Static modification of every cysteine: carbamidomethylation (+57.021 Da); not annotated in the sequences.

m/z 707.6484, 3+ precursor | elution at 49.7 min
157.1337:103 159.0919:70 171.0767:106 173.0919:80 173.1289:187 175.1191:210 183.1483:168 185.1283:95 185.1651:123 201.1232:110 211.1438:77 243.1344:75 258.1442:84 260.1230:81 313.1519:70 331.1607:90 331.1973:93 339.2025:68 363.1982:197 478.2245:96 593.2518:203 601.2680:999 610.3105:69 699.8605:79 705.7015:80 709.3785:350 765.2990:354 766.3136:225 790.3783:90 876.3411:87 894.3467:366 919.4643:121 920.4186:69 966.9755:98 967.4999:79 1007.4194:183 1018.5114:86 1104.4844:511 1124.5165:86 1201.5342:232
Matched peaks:
| m/z | ion |
|---|---|
| 175.1191 | y_1 |
| 363.1982 | y_3 |
| 478.2245 | y_4 |
| 593.2518 | y_5 |
| 765.2990 | y_7 |
| 894.3467 | y_8 |
| 1007.4194 | y_9 |
| 1104.4844 | y_10 |
| 1201.5342 | y_11 |
| 601.2680 | y_11²⁺ |
| 260.1230 | b_3 |
| 331.1607 | b_4 |
| 876.3411 | y_8-H2O |
| 171.0767 | b_2-H2O |
| 313.1519 | b_4-H2O |
| 173.1289 | int VT-CO |
| 183.1483 | int PL-CO |
| 201.1232 | int VT |
| 211.1438 | int PL |
| 243.1344 | int LE |
Putative peptide: TSAAVTEEMPPLEGDDDTSR
Conf.: 99%
Modified residues: none | Molecular formula: C85H137N23O38S | Mass error: +0.9 ppm | Matched intensity: 67% | Bond coverage: 11 of 19 | Neutral mass: 2119.923 Da | Residues the ladder does not order: T1-A3, V5-M9, G14-D15, T18-S19

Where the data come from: Species of origin: Homo sapiens. Ion dissociation was performed by HCD.